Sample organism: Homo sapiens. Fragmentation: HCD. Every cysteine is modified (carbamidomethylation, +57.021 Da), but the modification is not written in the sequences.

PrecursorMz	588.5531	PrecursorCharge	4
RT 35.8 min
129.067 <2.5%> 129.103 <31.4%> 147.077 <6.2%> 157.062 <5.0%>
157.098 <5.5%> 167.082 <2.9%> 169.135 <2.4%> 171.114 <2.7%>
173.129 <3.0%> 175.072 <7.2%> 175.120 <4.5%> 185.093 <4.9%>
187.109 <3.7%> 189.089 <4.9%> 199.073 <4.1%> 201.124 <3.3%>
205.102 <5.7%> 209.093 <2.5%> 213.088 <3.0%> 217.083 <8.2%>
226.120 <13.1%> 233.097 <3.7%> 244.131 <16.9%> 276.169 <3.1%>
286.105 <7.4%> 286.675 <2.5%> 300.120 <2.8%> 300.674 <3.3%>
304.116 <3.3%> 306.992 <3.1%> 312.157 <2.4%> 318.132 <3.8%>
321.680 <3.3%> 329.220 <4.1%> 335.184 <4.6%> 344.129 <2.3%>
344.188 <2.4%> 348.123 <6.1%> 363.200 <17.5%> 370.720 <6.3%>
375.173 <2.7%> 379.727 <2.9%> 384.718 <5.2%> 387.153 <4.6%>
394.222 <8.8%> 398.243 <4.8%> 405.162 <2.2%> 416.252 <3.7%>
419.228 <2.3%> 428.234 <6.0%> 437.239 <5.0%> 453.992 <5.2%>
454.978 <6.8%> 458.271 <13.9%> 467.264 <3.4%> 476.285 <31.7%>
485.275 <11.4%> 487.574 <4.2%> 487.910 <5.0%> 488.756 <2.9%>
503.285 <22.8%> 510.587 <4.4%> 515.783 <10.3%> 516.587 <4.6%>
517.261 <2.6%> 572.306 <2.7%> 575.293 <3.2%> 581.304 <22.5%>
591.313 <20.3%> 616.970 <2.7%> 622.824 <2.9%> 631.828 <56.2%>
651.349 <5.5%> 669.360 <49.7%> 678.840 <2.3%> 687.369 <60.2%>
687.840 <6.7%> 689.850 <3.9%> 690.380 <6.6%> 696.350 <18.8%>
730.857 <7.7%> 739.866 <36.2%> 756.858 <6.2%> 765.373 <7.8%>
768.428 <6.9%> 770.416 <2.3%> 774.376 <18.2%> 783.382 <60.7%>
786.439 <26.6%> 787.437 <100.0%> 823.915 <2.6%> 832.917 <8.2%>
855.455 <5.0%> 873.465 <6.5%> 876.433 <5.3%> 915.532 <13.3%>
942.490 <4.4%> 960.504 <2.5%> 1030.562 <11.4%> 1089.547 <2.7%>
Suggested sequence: KSISSPSVSSETMDKPVDLSTR
Confidence in the match: 0.99
Mods: none; Elemental formula: C97H167N27O38S; Monoisotopic mass: 2350.1686 Da; Cleavages seen: 19 of 21; Taxon: Homo sapiens; Measured neutral mass: 2350.183 Da
Fragment assignments: 147.077 SS-CO internal, 157.062 SS-H2O internal, 157.098 SP-CO internal, 167.082 SP-H2O internal, 173.129 SI-CO internal, 175.072 SS internal, 175.120 y_1, 185.093 SP internal, 187.109 SV internal, 189.089 ST internal, 199.073 SE-H2O internal, 201.124 SI internal, 205.102 TM-CO internal, 217.083 SE internal, 233.097 TM internal, 244.131 DK internal, 276.169 y_2, 286.105 SSE-H2O internal, 300.120 SET-H2O internal, 300.674 b_6^2, 304.116 SSE internal, 312.157 PVD internal, 318.132 SET internal, 329.220 b_3, 335.184 b_7-H2O^2, 344.188 b_7^2, 348.123 TMD internal, 363.200 y_3, 375.173 MDK internal, 384.718 b_8-H2O^2, 394.222 y_7^2, 398.243 b_4-H2O, 405.162 SSET internal, 416.252 b_4, 428.234 b_9-H2O^2, 437.239 b_9^2, 458.271 y_8^2, 476.285 y_4, 485.275 b_5-H2O, 503.285 b_5, 515.783 y_9^2, 581.304 y_10^2, 591.313 y_5, 616.970 y_17^3, 622.824 y_11-H2O^2, 631.828 y_11^2, 669.360 b_7-H2O, 687.369 b_7, 687.840 y_12-NH3^2, 690.380 y_6, 696.350 y_12^2, 730.857 y_13-H2O^2, 739.866 y_13^2, 768.428 b_8-H2O, 770.416 y_7-NH3, 774.376 b_15-NH3^2, 783.382 y_14^2, 786.439 b_8, 787.437 y_7, 823.915 y_15-H2O^2, 832.917 y_15^2, 855.455 b_9-H2O, 873.465 b_9, 876.433 y_16^2, 915.532 y_8, 942.490 b_10-H2O, 960.504 b_10, 1030.562 y_9, 1089.547 b_11